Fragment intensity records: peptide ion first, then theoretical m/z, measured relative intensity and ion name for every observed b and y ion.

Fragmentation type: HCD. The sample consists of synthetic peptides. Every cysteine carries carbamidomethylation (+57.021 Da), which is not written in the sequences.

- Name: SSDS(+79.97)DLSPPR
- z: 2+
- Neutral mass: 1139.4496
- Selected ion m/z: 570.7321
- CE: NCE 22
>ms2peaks
    175.071 (0.07) (b2)
    175.119 (0.04) (y1)
    272.172 (0.06) (y2)
    290.098 (0.02) (b3)
    369.224 (1.00) (y3)
    456.257 (0.40) (y4)
    483.700 (0.06) (y8^2)
    527.216 (0.05) (y9^2)
    569.341 (0.13) (y5)
    572.124 (0.07) (b5)
    684.367 (0.04) (y6)
    685.208 (0.04) (b6)
    772.240 (0.12) (b7)
    851.366 (0.05) (y7)
    966.393 (0.08) (y8)
$$$$

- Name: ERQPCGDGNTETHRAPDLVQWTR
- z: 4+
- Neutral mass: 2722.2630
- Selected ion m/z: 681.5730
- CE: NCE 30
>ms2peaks
    175.119 (0.12) (y1)
    276.167 (0.08) (y2)
    286.151 (0.06) (b2)
    295.656 (0.02) (y4^2)
    345.190 (0.06) (y5^2)
    414.210 (0.36) (b3)
    422.174 (0.04) (b7^2)
    450.685 (0.04) (b8^2)
    460.249 (0.04) (y11^3)
    462.246 (0.38) (y3)
    493.932 (0.08) (y12^3)
    507.707 (0.10) (b9^2)
    507.772 (0.04) (y8^2)
    511.262 (0.08) (b4)
    536.946 (0.04) (y13^3)
    546.906 (0.04) (b14^3)
    558.230 (0.26) (b10^2)
    570.629 (0.20) (y14^3)
    590.305 (0.76) (y4)
    608.643 (0.10) (y15^3)
    621.341 (0.16) (y10^2)
    627.650 (0.32) (y16^3)
    641.278 (0.62) (b17^3)
    671.293 (0.14) (b5)
    678.973 (0.34) (b18^3)
    689.373 (0.24) (y5)
    689.871 (0.50) (y11^2)
    711.996 (0.10) (b19^3)
    728.314 (0.10) (b6)
    740.394 (1.00) (y12^2)
    754.682 (0.10) (b20^3)
    770.694 (0.14) (y20^3)
    802.457 (0.30) (y6)
    804.916 (0.88) (y13^2)
    843.341 (0.38) (b7)
    855.440 (0.74) (y14^2)
    865.414 (0.16) (y22^3)
    900.363 (0.20) (b8)
    912.461 (0.22) (y15^2)
    917.484 (0.10) (y7)
    940.972 (0.24) (y16^2)
    961.414 (0.16) (b17^2)
    998.485 (0.10) (y17^2)
    1017.956 (0.26) (b18^2)
    1026.996 (0.28) (y18^2)
    1067.490 (0.06) (b19^2)
$$$$

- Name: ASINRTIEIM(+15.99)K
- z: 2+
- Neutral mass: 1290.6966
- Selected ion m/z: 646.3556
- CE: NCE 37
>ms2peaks
    147.113 (0.18) (y1)
    159.076 (0.04) (b2)
    294.148 (0.18) (y2)
    322.180 (0.01) (b6^2)
    407.232 (0.04) (y3)
    443.243 (0.03) (b8^2)
    536.275 (0.02) (y4)
    542.305 (0.06) (b5)
    643.352 (0.09) (b6)
    756.436 (0.12) (b7)
    885.479 (1.00) (b8)
    998.563 (0.22) (b9)
    1020.551 (0.01) (y8)
    1145.598 (0.02) (b10)
$$$$

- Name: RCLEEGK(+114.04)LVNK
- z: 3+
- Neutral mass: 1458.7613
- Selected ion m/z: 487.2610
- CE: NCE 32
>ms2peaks
    147.113 (0.30) (y1)
    159.073 (0.01) (b2^2)
    261.156 (0.85) (y2)
    280.136 (0.04) (b4^2)
    317.139 (0.42) (b2)
    344.658 (0.01) (b5^2)
    358.227 (0.16) (y5^2)
    360.224 (0.45) (y3)
    386.737 (0.06) (y6^2)
    430.223 (0.79) (b3)
    473.308 (0.65) (y4)
    494.237 (0.11) (b7^2)
    550.779 (0.05) (b8^2)
    559.266 (1.00) (b4)
    600.314 (0.05) (b9^2)
    657.335 (0.02) (b10^2)
    688.308 (0.41) (b5)
    715.446 (0.20) (y5)
    745.330 (0.32) (b6)
    772.468 (0.31) (y6)
    901.510 (0.15) (y7)
    987.468 (0.10) (b7)
    1030.553 (0.02) (y8)
    1100.552 (0.02) (b8)
$$$$

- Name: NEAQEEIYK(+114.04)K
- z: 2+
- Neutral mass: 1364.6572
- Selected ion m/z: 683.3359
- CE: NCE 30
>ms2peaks
    147.113 (0.18) (y1)
    244.093 (1.00) (b2)
    315.130 (0.44) (b3)
    389.251 (0.30) (y2)
    443.188 (0.08) (b4)
    552.314 (0.43) (y3)
    561.793 (0.11) (y8^2)
    572.231 (0.05) (b5)
    626.314 (0.14) (y9^2)
    665.398 (0.20) (y4)
    701.274 (0.04) (b6)
    794.441 (0.31) (y5)
    814.358 (0.05) (b7)
    923.483 (0.64) (y6)
    977.421 (0.05) (b8)
    1051.542 (0.47) (y7)
    1122.579 (0.48) (y8)
$$$$

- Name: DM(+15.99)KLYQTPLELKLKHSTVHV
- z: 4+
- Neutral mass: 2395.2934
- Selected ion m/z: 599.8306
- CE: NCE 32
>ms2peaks
    118.086 (0.07) (y1)
    177.610 (0.11) (y3^2)
    228.134 (0.02) (y4^2)
    255.145 (0.30) (y2)
    263.070 (0.16) (b2)
    269.821 (0.02) (y7^3)
    307.515 (0.02) (y8^3)
    334.160 (0.02) (b5^2)
    354.214 (0.04) (y3)
    391.165 (0.12) (b3)
    398.189 (0.04) (b6^2)
    404.227 (0.01) (y7^2)
    448.713 (0.06) (b7^2)
    455.261 (0.02) (y4)
    460.769 (0.02) (y8^2)
    500.968 (0.42) (y13^3)
    504.249 (0.09) (b4)
    524.817 (0.03) (y9^2)
    534.651 (0.03) (y14^3)
    542.293 (0.10) (y5)
    573.323 (0.01) (b14^3)
    581.359 (0.11) (y10^2)
    645.880 (0.15) (y11^2)
    667.312 (0.06) (b5)
    679.352 (0.09) (y6)
    712.084 (0.03) (y18^3)
    750.948 (1.00) (y13^2)
    795.371 (0.05) (b6)
    801.472 (0.09) (y14^2)
    807.447 (0.06) (y7)
    896.418 (0.03) (b7)
    920.531 (0.04) (y8)
    1048.626 (0.02) (y9)
$$$$

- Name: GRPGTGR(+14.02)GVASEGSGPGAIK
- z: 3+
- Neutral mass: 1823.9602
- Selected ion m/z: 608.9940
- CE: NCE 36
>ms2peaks
    147.113 (0.31) (y1)
    214.130 (0.18) (b2)
    260.197 (0.19) (y2)
    331.234 (0.03) (y3)
    462.262 (0.02) (b10^2)
    485.308 (0.04) (y5)
    505.778 (0.03) (b11^2)
    542.330 (0.03) (y6)
    570.299 (0.16) (b12^2)
    598.810 (0.09) (b13^2)
    642.326 (0.12) (b14^2)
    670.837 (0.84) (b15^2)
    686.383 (0.04) (y8)
    747.874 (0.72) (b17^2)
    783.393 (1.00) (b18^2)
    806.426 (0.28) (y18^2)
    839.935 (0.12) (b19^2)
    902.458 (0.03) (y10)
    973.495 (0.03) (y11)
$$$$